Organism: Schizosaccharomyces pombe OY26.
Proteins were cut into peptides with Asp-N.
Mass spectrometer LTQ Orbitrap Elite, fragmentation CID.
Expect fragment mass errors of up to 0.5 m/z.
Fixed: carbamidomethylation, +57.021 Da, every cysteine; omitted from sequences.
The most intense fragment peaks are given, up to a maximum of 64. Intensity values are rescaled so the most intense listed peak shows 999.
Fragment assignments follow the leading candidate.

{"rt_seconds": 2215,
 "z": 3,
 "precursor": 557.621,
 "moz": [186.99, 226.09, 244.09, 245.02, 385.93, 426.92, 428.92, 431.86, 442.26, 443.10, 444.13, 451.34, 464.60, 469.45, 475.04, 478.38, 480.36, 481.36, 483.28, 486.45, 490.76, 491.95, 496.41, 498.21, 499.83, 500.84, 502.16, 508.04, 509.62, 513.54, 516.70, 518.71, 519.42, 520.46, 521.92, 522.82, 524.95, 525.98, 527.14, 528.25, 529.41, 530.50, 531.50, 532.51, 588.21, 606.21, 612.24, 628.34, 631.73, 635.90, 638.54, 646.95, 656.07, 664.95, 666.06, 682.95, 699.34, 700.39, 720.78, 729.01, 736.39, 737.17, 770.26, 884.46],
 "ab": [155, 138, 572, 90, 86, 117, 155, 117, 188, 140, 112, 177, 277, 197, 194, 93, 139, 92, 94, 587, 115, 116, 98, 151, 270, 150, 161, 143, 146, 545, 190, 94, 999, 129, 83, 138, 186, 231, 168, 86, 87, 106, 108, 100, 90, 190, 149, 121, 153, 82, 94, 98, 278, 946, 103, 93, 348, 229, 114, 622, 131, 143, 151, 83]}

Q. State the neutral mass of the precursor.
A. 1669.841 Da. Working: subtract the proton mass 1.00728 from the m/z, then multiply by 3.

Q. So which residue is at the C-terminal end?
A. Histidine (H)

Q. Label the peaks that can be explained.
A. 451.34 = b8(2+), 486.45 = y13(3+) or b9(2+), 498.21 = y4, 499.83 = y9(2+), 519.42 = y14(3+), 530.50 = b10(2+), 612.24 = y5, 664.95 = y12(2+), 699.34 = y6, 729.01 = y13(2+), 884.46 = y8

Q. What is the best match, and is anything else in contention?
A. DVKTQTNNASNTLKH [near certain]

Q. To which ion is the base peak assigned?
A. The peak at m/z 519.42 comes from y14(3+), that is, the last 14 residues (VKTQTNNASNTLKH), charge 3+.

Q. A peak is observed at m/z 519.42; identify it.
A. That peak, m/z 519.42, is y14(3+): the last 14 residues (VKTQTNNASNTLKH), charge 3+.

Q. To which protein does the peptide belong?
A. Zinc finger chaperone zpr1 (zpr1, O13724), residues 226 to 240.

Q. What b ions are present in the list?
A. b8 and b10.